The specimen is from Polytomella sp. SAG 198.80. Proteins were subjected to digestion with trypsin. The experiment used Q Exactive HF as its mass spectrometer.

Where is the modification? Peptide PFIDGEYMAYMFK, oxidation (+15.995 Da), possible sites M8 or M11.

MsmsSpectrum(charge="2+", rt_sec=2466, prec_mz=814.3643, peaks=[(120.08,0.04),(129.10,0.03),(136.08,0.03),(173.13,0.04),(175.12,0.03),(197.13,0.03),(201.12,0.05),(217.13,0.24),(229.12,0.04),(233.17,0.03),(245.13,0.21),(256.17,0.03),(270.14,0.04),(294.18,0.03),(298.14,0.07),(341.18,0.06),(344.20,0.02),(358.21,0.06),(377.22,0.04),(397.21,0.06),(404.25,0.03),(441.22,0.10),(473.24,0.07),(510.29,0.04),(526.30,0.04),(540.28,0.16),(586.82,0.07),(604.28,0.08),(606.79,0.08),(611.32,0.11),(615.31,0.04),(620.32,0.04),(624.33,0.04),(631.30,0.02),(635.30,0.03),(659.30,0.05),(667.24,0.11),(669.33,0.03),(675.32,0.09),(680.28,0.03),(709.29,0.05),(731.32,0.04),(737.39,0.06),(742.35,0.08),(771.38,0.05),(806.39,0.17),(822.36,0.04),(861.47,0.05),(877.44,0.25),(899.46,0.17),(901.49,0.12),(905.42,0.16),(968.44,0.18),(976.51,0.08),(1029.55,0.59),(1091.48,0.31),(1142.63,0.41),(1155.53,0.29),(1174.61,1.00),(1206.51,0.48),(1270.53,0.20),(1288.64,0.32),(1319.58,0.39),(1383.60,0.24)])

The site turns out to be M11: PFIDGEYMAYM[Oxidation]FK. On the basis of y3 at 441.22, y4 at 604.28 and y5 at 675.32, the site that fits is M11, not M8.

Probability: 99%
Peak annotations: 1206.51 = y10-CH4SO, 1091.48 = y9-CH4SO, 1383.60 = y11, 217.13 = a2, 245.13 = b2, 1270.53 = y10, 905.42 = y7-CH4SO, 540.28 = y4-CH4SO, 611.32 = y5-CH4SO, 441.22 = y3, 675.32 = y5, 604.28 = y4, 473.24 = b4, 358.21 = b3, 659.30 = b6, 120.08 = Imm-F, 377.22 = y3-CH4SO, 822.36 = b7, 294.18 = y2, 129.10 = y1-H2O, 136.08 = Imm-Y